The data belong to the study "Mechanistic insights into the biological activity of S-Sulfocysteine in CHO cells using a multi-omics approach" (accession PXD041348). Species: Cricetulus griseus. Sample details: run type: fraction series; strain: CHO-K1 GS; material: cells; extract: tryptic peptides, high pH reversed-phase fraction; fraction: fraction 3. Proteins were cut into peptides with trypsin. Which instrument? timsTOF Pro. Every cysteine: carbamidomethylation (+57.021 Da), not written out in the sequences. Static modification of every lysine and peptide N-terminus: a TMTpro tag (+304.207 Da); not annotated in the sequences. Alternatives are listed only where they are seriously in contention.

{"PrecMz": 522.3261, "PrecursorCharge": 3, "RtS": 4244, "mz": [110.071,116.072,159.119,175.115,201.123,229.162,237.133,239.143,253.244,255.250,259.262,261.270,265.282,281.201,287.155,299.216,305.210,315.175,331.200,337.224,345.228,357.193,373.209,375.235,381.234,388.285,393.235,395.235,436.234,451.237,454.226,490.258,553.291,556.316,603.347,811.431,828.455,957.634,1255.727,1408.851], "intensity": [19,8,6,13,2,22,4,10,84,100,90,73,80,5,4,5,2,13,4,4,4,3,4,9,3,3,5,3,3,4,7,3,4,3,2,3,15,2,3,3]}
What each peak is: 828.455: y7 | 375.235: y3 | 811.431: y7-NH3 | 490.258: y4 | 603.347: y5
Possible sequences:
- KPQLDVTR - 90%
Calculated monoisotopic mass: 1563.9594 Da; Matched intensity: 5%; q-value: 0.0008; Order not fixed by the main ion series: P2-Q3, V6-R8